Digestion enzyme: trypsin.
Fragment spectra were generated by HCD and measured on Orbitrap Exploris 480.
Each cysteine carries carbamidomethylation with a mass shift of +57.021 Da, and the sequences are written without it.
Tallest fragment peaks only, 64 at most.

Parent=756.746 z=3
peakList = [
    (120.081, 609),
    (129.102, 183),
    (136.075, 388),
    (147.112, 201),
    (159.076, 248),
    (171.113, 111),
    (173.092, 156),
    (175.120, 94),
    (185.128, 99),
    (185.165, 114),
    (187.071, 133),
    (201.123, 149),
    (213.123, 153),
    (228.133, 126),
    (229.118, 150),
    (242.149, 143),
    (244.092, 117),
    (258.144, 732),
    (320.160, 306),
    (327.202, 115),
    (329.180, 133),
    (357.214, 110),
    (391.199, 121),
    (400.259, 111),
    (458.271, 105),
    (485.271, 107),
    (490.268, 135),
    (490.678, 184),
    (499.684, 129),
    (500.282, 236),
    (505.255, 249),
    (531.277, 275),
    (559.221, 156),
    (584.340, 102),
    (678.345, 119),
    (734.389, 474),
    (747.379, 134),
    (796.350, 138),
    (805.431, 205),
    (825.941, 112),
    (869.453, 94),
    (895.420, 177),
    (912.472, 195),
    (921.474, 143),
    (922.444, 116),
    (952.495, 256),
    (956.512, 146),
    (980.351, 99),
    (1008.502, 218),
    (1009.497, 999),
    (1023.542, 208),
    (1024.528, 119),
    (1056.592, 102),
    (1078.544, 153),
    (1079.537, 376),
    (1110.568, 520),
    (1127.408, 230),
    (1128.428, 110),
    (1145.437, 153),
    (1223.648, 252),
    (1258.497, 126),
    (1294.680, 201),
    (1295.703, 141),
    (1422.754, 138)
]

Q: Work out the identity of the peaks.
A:
120.081,F immonium
129.102,y1-H2O
136.075,Y immonium
147.112,y1
159.076,b2
171.113,internal VA
185.128,internal AI
201.123,y2-NH3
228.133,internal VQ
258.144,b3
320.160,internal GVY
327.202,internal GVVA
357.214,b4
391.199,internal YVQ
485.271,b6
490.268,internal VYVQ
500.282,y5
584.340,b7
734.389,y7
805.431,y8
912.472,y18-NH3++
952.495,y9
956.512,y19++
1023.542,y10
1110.568,y11
1223.648,y12
1294.680,y13
1422.754,y14

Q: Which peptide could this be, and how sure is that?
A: {"TGVVAGVYVQAISAFAPHPNAAK": 0.99}